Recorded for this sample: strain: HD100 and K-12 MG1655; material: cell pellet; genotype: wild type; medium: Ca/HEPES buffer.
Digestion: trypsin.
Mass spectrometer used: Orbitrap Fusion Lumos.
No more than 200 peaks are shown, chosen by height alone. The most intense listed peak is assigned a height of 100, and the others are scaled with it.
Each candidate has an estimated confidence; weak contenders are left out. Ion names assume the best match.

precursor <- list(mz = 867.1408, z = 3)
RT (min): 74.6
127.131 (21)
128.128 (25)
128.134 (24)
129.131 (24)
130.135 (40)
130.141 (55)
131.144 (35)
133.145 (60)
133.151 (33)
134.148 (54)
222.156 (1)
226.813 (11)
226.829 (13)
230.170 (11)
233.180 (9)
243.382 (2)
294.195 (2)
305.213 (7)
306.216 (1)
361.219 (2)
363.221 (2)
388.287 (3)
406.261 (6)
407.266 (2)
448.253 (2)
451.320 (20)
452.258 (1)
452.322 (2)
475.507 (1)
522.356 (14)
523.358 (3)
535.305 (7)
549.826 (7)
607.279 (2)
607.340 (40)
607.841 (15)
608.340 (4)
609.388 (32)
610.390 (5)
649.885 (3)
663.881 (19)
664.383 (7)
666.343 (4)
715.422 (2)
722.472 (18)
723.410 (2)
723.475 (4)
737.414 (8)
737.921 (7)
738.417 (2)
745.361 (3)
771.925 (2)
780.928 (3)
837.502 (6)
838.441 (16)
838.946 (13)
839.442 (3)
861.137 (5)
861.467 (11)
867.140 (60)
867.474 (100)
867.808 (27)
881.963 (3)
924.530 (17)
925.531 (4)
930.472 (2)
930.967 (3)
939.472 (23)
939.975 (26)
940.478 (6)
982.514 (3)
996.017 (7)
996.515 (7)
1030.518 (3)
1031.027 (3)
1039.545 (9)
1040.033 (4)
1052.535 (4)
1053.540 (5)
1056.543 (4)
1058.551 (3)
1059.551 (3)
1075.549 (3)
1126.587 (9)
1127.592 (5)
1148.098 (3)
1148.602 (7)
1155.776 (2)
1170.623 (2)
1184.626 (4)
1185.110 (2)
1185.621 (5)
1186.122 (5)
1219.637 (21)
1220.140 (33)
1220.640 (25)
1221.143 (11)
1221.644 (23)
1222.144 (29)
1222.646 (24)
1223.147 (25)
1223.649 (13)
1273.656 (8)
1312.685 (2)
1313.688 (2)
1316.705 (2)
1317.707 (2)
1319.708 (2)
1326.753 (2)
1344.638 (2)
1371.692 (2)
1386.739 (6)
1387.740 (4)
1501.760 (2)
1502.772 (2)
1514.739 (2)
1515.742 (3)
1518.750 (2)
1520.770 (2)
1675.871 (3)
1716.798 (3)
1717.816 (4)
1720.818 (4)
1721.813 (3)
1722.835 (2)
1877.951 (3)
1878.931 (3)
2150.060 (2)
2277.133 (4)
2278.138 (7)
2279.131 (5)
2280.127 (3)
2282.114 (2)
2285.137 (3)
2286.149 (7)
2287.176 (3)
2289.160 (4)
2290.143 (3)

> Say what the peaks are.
[(451.320, "y1"), (522.356, "y2"), (609.388, "y3"), (722.472, "y4"), (837.502, "y5"), (924.530, "y6"), (1126.587, "y8"), (1273.656, "y9"), (1386.739, "y10"), (1501.760, "y11"), (406.261, "b1"), (535.305, "b2"), (666.343, "b3"), (549.826, "b4^2"), (607.340, "b5^2"), (1326.753, "b6"), (663.881, "b6^2"), (737.414, "b7^2"), (780.928, "b8^2"), (1675.871, "b9"), (838.441, "b9^2"), (881.963, "b10^2"), (1877.951, "b11"), (939.472, "b11^2"), (996.017, "b12^2"), (771.925, "b8-H2O^2"), (930.472, "b11-H2O^2"), (930.967, "b11-NH3^2"), (1030.518, "b13-H2O^2"), (861.137, "precursor-H2O^3"), (861.467, "precursor-NH3^3"), (867.140, "precursor^3"), (305.213, "cleaved tag"), (127.131, "reporter"), (128.128, "reporter"), (128.134, "reporter"), (129.131, "reporter"), (130.135, "reporter"), (130.141, "reporter"), (131.144, "reporter"), (133.145, "reporter"), (133.151, "reporter"), (134.148, "reporter"), (306.216, "cleaved tag iso1"), (407.266, "b1 iso1"), (452.322, "y1 iso1"), (523.358, "y2 iso1"), (607.841, "b5^2 iso1"), (608.340, "b5^2 iso2"), (610.390, "y3 iso1"), (664.383, "b6^2 iso1"), (723.475, "y4 iso1"), (737.921, "b7^2 iso1"), (738.417, "b7^2 iso2"), (838.946, "b9^2 iso1"), (839.442, "b9^2 iso2"), (867.474, "precursor^3 iso1"), (867.808, "precursor^3 iso2"), (925.531, "y6 iso1"), (939.975, "b11^2 iso1"), (940.478, "b11^2 iso2"), (996.515, "b12^2 iso1"), (1031.027, "b13-H2O^2 iso1"), (1127.592, "y8 iso1"), (1387.740, "y10 iso1"), (1502.772, "y11 iso1")]

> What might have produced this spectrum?
[TMTpro]-TEMK[TMTpro]DIFSDSDISAK[TMTpro] - 99%

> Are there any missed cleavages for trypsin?
1, on the C-terminal side of K4.